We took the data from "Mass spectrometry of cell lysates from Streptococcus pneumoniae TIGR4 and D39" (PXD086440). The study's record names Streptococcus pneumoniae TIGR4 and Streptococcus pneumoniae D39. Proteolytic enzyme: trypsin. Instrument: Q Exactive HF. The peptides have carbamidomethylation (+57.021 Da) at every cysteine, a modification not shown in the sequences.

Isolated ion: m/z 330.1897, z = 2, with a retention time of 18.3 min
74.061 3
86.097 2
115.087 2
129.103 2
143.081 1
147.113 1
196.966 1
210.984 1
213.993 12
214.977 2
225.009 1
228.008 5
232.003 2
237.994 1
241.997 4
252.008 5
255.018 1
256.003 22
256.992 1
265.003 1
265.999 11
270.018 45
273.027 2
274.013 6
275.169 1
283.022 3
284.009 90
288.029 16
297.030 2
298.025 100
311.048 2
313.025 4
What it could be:
1) AALEGAK (good)
Matched intensity: 3% | Bonds covered: 3 of 6 | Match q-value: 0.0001 | Protein match: DhaL domain-containing protein (SPD_0403, A0A0H2ZQS9) | Location: 158-164 | Observed mass: 658.365 Da | Residues the ladder does not order: L3-E4, G5-A6
Interpreted peaks: 147.113 y1, 275.169 y3, 143.081 b2, 129.103 y1-H2O, 115.087 a2, 86.097 immonium L/I